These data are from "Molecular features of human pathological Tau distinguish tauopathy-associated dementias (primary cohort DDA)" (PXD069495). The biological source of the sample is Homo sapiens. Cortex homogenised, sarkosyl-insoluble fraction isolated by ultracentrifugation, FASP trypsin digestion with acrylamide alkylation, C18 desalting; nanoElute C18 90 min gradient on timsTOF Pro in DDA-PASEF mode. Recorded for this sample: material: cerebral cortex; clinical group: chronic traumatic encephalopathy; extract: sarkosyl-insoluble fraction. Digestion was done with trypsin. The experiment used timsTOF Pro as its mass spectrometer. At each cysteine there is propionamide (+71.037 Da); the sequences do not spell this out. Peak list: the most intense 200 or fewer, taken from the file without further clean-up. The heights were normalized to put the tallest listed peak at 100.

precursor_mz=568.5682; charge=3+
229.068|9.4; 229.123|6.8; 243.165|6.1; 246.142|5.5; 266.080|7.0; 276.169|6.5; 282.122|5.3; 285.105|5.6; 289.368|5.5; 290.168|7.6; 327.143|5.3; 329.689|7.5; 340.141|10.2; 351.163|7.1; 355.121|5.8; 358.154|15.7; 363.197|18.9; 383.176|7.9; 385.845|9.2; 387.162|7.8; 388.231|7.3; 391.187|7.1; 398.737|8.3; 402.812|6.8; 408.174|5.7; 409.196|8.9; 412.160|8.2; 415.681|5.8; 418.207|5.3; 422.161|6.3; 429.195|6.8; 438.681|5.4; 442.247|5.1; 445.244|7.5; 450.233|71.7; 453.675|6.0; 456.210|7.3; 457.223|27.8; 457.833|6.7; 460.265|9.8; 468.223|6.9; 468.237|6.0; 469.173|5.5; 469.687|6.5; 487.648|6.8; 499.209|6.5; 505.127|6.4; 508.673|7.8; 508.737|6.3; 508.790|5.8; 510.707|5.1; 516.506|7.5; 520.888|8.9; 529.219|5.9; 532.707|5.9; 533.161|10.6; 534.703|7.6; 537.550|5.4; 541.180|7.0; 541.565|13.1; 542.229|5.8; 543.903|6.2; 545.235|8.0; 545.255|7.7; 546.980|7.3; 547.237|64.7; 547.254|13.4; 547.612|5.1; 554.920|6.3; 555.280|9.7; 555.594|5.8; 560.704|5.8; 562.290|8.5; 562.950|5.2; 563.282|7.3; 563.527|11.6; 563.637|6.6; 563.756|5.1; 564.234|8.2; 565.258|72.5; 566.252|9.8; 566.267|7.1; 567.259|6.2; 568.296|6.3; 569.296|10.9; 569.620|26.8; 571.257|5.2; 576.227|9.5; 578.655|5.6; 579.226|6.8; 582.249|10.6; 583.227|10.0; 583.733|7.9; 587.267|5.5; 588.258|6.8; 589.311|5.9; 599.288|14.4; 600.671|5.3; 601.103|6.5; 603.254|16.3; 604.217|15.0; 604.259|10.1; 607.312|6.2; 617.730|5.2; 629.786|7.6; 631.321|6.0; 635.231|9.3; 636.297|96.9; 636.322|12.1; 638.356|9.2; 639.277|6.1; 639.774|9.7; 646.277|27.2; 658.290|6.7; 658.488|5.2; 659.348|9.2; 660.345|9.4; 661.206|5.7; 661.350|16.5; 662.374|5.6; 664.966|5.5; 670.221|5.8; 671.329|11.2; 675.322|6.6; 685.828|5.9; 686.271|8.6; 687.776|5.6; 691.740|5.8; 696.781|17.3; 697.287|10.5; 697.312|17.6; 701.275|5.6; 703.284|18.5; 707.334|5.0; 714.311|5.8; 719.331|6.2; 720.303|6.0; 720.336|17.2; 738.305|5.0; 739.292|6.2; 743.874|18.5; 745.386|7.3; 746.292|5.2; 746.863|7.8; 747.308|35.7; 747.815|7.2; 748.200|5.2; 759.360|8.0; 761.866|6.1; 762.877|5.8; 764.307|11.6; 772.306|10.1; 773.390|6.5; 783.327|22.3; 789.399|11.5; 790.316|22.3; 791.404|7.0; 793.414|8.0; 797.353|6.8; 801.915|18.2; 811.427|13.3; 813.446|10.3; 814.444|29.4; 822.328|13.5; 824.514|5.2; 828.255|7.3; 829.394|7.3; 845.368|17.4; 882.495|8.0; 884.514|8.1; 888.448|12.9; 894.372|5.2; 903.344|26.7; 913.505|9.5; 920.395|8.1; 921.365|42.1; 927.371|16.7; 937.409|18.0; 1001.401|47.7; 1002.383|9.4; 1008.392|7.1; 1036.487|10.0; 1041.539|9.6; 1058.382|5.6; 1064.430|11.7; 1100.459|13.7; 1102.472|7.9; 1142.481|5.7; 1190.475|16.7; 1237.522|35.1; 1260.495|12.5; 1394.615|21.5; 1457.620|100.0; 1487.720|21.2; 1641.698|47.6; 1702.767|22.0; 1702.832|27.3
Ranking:
1. DMGYHVSMM[Oxidation]ADSTSR 99%
Formula: C67H106N20O26S3; Monoisotopic mass: 1702.6749 Da; Mass error: +4.6 ppm; Explained intensity: 29%; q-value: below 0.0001; Protein match: V-type proton ATPase catalytic subunit A (ATP6V1A, P38606); Organism: Homo sapiens; Neutral mass: 1702.683 Da
Marked peaks: y3 = 363.197, y4 = 450.233, y5 = 565.258, y6 = 636.297, y7 = 783.327, y9 = 1001.401, y10 = 1100.459, y11 = 1237.522, y13 = 1457.620, b5 = 604.217, b6 = 703.284, b7 = 790.316, b8 = 921.365, b9^2 = 534.703, y5-H2O = 547.254, y7-CH4SO = 719.331, y10-NH3^2 = 542.229, y13-H2O^2 = 720.303, b2-H2O = 229.068, b7-H2O = 772.306, b8-H2O = 903.344, a5 = 576.227, y5 isotope = 566.267